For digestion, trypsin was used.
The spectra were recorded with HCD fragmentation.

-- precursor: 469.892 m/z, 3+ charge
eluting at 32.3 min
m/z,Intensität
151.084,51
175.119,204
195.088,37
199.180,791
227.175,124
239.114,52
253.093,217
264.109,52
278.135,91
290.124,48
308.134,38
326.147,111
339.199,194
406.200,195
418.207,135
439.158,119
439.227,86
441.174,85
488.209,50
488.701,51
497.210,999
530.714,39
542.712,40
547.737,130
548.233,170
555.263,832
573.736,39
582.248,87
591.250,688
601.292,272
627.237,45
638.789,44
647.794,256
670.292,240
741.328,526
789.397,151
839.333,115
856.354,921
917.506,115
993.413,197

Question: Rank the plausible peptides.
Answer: IISTHDADHNER, 0.99

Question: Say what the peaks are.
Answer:
  497.210 y8(2+)
  856.354 y7
  555.263 y4
  199.180 a2
  591.250 y10(2+)
  741.328 y6
  647.794 y11(2+)
  670.292 y5
  253.093 internal-HD
  175.119 y1
  993.413 y8
  418.207 y3
  547.737 y9(2+)
  227.175 b2
  439.158 internal-HDAD
  839.333 y7-NH3
  326.147 internal-STH
  278.135 y4(2+)
  582.248 y10-H2O(2+)
  439.227 internal-ISTH
  441.174 internal-STHD
  239.114 internal-TH
  488.701 y8-NH3(2+)
  488.209 y8-H2O(2+)
  638.789 y11-H2O(2+)
  308.134 internal-STH-H2O

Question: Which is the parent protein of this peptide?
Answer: Uncharacterized protein (Bd2680, Q6MJT8, Bdellovibrio bacteriovorus), residues 270 to 281.

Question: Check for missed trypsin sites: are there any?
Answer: Zero missed sites.